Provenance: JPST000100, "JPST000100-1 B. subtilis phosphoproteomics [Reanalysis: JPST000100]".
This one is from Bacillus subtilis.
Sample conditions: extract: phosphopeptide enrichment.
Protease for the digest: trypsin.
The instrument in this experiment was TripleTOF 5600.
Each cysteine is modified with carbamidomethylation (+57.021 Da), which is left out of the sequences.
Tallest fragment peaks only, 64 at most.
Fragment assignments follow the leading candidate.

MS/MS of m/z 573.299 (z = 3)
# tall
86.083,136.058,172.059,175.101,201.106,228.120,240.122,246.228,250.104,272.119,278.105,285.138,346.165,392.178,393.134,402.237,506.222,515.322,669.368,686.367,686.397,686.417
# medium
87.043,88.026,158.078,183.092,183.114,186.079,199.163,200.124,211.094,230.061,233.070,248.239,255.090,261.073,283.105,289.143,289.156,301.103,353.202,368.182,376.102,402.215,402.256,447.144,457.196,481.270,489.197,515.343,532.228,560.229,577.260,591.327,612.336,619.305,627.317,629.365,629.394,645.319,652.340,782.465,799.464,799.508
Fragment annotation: y2 289.156, y3 402.237, y4 515.322, y5 629.365, y6 686.397, y7 799.464, b4 506.222, b5 619.305, y5-NH3 612.336, y6-NH3 669.368, y7-NH3 782.465, b4-NH3 489.197, internal YDL 392.178, internal NYD 393.134
Candidates, best first:
  INYDLANDLGNLLNR, near certain, 99%
Modified residues: none
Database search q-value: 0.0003
Residues whose order the peaks leave open: I1-D4, A6-D8, N14-R15